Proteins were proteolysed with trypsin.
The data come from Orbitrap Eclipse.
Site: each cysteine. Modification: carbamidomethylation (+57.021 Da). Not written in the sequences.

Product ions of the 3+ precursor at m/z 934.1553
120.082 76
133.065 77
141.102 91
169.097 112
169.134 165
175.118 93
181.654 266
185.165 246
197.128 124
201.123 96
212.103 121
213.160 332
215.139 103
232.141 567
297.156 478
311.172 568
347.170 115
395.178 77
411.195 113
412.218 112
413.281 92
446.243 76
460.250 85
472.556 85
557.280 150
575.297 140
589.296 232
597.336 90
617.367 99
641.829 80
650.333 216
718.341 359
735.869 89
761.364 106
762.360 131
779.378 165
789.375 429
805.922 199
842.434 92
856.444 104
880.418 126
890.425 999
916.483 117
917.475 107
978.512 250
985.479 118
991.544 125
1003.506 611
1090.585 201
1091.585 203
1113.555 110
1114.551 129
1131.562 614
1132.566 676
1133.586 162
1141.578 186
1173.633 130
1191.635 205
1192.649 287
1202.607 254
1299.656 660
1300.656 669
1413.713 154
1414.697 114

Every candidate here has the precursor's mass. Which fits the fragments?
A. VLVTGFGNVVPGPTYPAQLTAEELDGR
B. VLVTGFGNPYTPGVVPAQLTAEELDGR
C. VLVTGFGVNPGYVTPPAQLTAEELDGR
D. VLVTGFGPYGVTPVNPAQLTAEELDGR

D
b and y ions with a match: 16 for A, 16 for B, 16 for C and 20 for D.

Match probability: 0.99
Peak labels:
175.118: y1
232.141: y2
347.170: y3
460.250: y4
589.296: y5
718.341: y6
789.375: y7
890.425: y8
1003.506: y9
1131.562: y10
1202.607: y11
1299.656: y12
650.333: y12++
1413.713: y13
213.160: b2
413.281: b4
617.367: b6
991.544: b10
1090.585: b11
1191.635: b12
985.479: y9-H2O
1113.555: y10-H2O
1114.551: y10-NH3
557.280: y10-H2O++
641.829: y12-NH3++
916.483: b9-H2O
1173.633: b12-H2O
185.165: a2
141.102: int. PA-CO
169.097: int. PA
169.134: int. PV-CO
197.128: int. PV
201.123: int. VT
212.103: int. NP
215.139: int. LT
297.156: int. PAQ
311.172: int. PVN
412.218: int. TPVN
120.082: imm. F
1091.585: b11 13C
1132.566: y10 13C
1192.649: b12 13C
1300.656: y12 13C